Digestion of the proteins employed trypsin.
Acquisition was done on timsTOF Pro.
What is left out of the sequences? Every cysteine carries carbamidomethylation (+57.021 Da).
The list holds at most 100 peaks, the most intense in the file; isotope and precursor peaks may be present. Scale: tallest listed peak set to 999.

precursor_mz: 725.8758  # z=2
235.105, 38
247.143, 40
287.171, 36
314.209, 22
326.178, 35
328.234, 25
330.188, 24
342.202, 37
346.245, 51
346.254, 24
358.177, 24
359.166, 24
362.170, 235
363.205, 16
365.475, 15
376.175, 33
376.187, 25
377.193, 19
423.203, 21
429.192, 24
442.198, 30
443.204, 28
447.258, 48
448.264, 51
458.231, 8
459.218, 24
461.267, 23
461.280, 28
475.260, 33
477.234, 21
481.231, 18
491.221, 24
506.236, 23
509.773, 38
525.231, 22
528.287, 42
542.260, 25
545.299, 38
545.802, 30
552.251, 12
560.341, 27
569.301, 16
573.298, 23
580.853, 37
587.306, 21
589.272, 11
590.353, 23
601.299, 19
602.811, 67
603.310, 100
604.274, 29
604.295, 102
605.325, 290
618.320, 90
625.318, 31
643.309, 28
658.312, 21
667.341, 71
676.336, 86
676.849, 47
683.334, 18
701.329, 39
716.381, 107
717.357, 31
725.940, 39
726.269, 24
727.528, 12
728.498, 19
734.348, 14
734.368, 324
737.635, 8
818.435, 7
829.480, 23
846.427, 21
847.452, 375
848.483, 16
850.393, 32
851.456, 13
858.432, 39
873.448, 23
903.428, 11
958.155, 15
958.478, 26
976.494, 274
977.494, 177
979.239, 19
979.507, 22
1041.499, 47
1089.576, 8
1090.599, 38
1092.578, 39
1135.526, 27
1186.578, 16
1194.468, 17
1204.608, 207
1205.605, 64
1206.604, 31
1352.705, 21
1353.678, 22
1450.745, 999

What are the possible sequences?
VFDLELEGSDKAK
Conf.: 99%

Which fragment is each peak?
y3	346.245
y4	461.267
y6	605.325
y7	734.368
y8	847.452
y9	976.494
y10	1089.576
y10(2+)	545.299
y11	1204.608
y11(2+)	602.811
y12(2+)	676.336
b2	247.143
b3	362.170
b4	475.260
b5	604.295
b7	846.427
b8	903.428
y3-H2O	328.234
y6-H2O	587.306
y9-H2O	958.478
y11-H2O	1186.578
y12-H2O(2+)	667.341
a4	447.258
a7	818.435
prec-NH3(2+)	717.357
prec	1450.745
internal FDL	376.187
y10(2+) 13C	545.802
y9 13C	977.494
y11 13C	1205.605
y11 13C2	1206.604